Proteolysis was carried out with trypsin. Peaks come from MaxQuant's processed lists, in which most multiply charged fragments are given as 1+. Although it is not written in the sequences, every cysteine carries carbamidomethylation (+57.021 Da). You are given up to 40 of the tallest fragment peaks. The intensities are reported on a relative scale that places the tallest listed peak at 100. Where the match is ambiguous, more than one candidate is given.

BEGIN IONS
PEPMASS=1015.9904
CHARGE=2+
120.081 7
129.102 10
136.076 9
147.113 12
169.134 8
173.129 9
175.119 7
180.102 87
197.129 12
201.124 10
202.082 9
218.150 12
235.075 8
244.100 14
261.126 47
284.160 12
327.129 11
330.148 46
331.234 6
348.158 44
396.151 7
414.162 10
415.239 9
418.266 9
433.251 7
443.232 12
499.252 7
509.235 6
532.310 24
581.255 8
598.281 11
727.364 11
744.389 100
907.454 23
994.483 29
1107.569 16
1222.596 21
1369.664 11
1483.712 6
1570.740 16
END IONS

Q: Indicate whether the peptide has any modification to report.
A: Yes, namely oxidation on M2.

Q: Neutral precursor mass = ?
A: Multiplying (m/z − 1.00728) by 2 gives a neutral mass of 2029.966 Da.

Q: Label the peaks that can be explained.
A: y1 (147.113); y2 (218.150); y3 (331.234); y4 (418.266); y5 (532.310); y7 (744.389); y8 (907.454); y9 (994.483); y10 (1107.569); y11 (1222.596); y12 (1369.664); y13 (1483.712); y14 (1570.740); b2 (261.126); b3 (348.158); y1-H2O (129.102); y2-NH3 (201.124); y7-NH3 (727.364); b2-CH4SO (197.129); b3-CH4SO (284.160); b3-H2O (330.148); b4-H2O (443.232); int(SN) (202.082); int(M[+15.9949]S) (235.075); int(PDN) (327.129); int(PDNS) (414.162); int(PDNSLA) (598.281); imm(F) (120.081); imm(Y) (136.076)

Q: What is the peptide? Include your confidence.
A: {"LM[+15.9949]SISNFDLSYPDNSLAK": "secure"}

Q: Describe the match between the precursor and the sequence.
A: Calculated m/z 1015.9906 implies an error of -0.2 ppm.

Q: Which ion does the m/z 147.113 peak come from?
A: At m/z 147.113 the ion is y1, which denotes the last residue (K), charge 1+.

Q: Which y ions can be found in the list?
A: y1, y2, y3, y4, y5, y7, y8, y9, y10, y11, y12, y13 and y14.